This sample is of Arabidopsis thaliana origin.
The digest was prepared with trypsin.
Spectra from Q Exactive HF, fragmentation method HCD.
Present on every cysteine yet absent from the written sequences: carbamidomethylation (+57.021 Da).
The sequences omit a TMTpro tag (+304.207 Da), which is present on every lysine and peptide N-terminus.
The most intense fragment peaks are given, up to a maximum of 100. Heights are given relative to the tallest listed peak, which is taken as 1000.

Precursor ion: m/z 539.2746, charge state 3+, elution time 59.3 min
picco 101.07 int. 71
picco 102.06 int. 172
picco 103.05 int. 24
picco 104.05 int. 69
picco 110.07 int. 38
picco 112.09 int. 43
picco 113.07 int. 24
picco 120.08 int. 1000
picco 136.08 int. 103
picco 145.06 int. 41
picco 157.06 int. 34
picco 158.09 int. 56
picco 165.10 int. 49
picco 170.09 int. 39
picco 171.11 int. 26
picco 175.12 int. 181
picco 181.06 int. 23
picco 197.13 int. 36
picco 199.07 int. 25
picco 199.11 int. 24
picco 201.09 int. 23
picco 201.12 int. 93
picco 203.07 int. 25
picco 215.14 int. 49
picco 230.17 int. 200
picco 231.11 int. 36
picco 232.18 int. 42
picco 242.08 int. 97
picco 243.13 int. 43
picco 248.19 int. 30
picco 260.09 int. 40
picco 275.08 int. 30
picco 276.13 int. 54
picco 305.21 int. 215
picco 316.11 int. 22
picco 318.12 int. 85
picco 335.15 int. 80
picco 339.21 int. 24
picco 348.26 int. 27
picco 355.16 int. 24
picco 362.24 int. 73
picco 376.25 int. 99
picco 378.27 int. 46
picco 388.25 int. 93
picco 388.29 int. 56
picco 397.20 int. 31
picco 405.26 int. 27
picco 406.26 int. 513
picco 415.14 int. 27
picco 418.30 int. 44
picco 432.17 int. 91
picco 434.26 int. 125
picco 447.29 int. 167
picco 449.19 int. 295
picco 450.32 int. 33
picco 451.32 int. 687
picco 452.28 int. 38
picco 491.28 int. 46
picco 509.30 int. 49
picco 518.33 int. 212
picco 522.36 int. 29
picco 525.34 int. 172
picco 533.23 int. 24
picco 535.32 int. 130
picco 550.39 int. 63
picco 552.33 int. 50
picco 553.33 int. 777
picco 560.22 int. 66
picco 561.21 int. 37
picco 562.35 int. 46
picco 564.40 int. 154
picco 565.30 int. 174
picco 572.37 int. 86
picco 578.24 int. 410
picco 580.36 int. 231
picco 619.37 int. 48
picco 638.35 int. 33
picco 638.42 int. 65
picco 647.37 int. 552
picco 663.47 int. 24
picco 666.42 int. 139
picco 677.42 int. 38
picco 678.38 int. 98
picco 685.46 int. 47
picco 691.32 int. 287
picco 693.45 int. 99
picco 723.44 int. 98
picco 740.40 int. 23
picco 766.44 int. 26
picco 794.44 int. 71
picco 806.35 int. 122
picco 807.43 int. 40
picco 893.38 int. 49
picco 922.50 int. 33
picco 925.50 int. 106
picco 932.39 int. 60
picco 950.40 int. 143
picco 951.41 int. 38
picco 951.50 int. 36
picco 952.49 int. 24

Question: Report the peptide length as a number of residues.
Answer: Its length is 11 residues.

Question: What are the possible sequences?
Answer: TFLGSDLENCR
Confidence in the match: near certain

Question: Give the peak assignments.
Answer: 175.12 [y1], 335.15 [y2], 449.19 [y3], 578.24 [y4], 691.32 [y5], 806.35 [y6], 893.38 [y7], 950.40 [y8], 406.26 [b1], 553.33 [b2], 666.42 [b3], 723.44 [b4], 925.50 [b6], 158.09 [y1-17], 318.12 [y2-17], 432.17 [y3-17], 560.22 [y4-18], 561.21 [y4-17], 932.39 [y8-18], 535.32 [b2-18], 378.27 [a1], 525.34 [a2], 638.42 [a3], 145.06 [internal GS], 171.11 [internal LG], 203.07 [internal SD], 215.14 [internal LE-28], 242.08 [internal GSD-18], 243.13 [internal LE], 260.09 [internal GSD], 275.08 [internal NC], 102.06 [imm E], 112.09 [imm R-17], 120.08 [imm F], 305.21 [whole tag]